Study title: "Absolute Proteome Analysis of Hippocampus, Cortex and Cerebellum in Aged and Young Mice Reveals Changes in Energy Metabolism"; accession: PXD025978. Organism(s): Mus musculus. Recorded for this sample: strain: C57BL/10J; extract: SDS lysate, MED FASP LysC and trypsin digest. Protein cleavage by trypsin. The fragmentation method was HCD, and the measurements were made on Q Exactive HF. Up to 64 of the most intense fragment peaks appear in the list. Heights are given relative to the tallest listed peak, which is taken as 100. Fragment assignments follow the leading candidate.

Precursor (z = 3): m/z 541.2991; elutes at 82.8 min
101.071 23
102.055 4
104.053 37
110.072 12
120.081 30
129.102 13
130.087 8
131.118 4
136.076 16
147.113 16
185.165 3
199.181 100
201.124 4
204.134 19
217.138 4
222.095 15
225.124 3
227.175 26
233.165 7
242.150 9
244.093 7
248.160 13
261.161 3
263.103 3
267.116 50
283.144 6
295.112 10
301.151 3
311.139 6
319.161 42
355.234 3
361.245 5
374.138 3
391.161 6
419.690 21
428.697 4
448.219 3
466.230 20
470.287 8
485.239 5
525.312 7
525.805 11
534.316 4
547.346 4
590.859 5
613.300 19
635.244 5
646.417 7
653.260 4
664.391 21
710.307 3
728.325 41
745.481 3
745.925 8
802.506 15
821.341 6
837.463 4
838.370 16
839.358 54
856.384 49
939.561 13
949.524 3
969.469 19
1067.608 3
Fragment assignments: [(147.113, "y1 +K"), (248.160, "y2 +T"), (361.245, "y3 +L"), (547.346, "y5 +SV"), (646.417, "y6 +V"), (745.481, "y7 +V"), (802.506, "y8 +G"), (939.561, "y9 +H"), (470.287, "y9^2+"), (534.316, "y10^2+ +Q"), (590.859, "y11^2+ +I"), (664.391, "y12^2+ +F"), (745.925, "y13^2+ +Y"), (295.112, "b2 +MY"), (129.102, "y1-H2O"), (130.087, "y1-NH3"), (525.312, "y10-H2O^2+"), (525.805, "y10-NH3^2+"), (267.116, "a2"), (101.071, "immonium Q"), (104.053, "immonium M"), (110.072, "immonium H"), (120.081, "immonium F"), (136.076, "immonium Y")]
Peptide matches: {"MYFIQHGVVSVLTK": 0.99}
Chemical formula: C76H120N18O19S
Mass error: +3.5 ppm
Intensity explained: 38%
Residues whose order the peaks leave open: S10-V11